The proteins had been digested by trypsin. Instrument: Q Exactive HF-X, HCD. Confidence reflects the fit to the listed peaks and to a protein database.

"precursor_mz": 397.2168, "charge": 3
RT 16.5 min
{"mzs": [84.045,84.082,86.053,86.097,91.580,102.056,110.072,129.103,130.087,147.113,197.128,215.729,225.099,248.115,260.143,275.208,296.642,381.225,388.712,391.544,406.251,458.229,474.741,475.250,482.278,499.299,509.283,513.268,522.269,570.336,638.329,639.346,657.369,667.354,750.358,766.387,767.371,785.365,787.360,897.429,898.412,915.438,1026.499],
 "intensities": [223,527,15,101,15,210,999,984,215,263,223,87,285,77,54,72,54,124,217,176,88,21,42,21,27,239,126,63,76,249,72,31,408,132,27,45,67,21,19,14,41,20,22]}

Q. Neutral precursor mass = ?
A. It is 1188.629 Da, since (m/z − 1.00728) × 3 gives that value.

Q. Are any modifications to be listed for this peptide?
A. Modifications to report: none.

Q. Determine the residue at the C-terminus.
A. Lysine, symbol K.

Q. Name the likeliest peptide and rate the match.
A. QIRQEEMKK
Certainty: almost certain

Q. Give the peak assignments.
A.
immonium E-18: 84.045
immonium K-17: 84.082
immonium L/I: 86.097
immonium E: 102.056
y_1-18: 129.103
y_1-17: 130.087
y_1: 147.113
y_2: 275.208
b_3-17: 381.225
precursor-17^3+: 391.544
y_3: 406.251
b_7^2+: 458.229
b_4-17: 509.283
b_8-18^2+: 513.268
b_8^2+: 522.269
b_5-17: 638.329
b_6-18: 766.387
b_6-17: 767.371
b_7-18: 897.429
b_7-17: 898.412
b_7: 915.438
b_8-17: 1026.499

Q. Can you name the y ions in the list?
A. y1, y2 and y3.

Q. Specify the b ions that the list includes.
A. b7 and b8.

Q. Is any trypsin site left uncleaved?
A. The sequence shows 2: after R3 and K8.

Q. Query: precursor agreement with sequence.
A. With a calculated m/z of 397.2168, the error comes to +0.1 ppm.